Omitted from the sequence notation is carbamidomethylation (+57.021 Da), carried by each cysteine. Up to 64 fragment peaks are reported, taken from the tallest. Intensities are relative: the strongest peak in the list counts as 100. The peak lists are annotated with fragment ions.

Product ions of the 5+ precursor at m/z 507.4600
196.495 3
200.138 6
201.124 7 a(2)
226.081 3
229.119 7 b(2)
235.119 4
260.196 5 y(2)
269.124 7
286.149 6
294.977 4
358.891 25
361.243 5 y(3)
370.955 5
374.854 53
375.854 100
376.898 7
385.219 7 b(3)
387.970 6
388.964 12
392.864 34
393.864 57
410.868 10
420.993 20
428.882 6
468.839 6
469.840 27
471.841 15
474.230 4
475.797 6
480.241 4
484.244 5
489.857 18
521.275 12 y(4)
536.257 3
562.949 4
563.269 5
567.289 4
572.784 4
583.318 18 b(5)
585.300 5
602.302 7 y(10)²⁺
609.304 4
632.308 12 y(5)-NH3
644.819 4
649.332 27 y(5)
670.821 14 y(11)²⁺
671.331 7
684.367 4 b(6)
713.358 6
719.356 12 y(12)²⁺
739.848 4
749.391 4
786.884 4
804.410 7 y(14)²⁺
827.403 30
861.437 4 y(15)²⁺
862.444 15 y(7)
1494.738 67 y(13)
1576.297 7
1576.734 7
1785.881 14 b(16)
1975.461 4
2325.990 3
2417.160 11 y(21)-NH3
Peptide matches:
- VERPTTQNLGPHGFHNVQCTIK	99%
Elemental formula: C109H173N35O33S; Monoisotopic mass: 2532.2656 Da; Matched intensity: 31%; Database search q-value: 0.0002; Termini: one end was not made by the enzyme; Residues whose order the peaks leave open: V1-E2, P4-T5, G13-H15, I21-K22

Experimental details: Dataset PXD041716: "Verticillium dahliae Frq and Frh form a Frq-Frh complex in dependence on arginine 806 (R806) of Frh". This one is from Verticillium dahliae JR2. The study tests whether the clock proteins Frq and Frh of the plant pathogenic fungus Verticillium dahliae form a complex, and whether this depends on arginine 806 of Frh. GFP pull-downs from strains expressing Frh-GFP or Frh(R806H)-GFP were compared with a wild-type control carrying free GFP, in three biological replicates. Experimental condition: strain: JR2; material: mycelium; medium: simulated xylem medium; time: 2 days; extract: GFP pull-down eluate. The protease here was trypsin. Run on Q Exactive HF. Fragment peaks have been charge-reduced to 1+ wherever their charge could be determined.